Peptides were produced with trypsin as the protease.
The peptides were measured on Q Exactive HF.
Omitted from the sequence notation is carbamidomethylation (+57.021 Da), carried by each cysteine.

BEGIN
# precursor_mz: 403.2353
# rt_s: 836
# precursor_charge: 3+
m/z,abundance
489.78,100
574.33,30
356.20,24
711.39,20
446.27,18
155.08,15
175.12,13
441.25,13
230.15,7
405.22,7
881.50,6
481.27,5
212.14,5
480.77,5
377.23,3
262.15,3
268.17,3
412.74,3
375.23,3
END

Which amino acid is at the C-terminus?
Arginine, i.e. R.

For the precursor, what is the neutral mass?
1206.684 Da, where the mass equals 3 times (m/z − 1.00728).

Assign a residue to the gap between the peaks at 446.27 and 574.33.
Spacing 128.06 -> glutamine (Q), residue mass 128.06.

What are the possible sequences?
TKPGLHQAISR 0.99

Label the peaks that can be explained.
- int PG, 155.08
- y1, 175.12
- b2-H2O, 212.14
- b2, 230.15
- y2, 262.15
- int PGL, 268.17
- y6^2, 356.20
- y3, 375.23
- int PGLH, 405.22
- y7^2, 412.74
- y8^2, 441.25
- y4, 446.27
- y9-H2O^2, 480.77
- y9-NH3^2, 481.27
- y9^2, 489.78
- y5, 574.33
- y6, 711.39
- y8, 881.50

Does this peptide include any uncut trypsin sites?
Missed cleavages: none.

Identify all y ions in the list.
y1, y2, y3, y4, y5, y6, y7, y8 and y9.

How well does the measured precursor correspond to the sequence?
That is an error of +0.6 ppm, since the calculated m/z is 403.2350.

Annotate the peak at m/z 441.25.
mz=441.25; ion=y8^2; description=the last 8 residues (GLHQAISR), charge 2+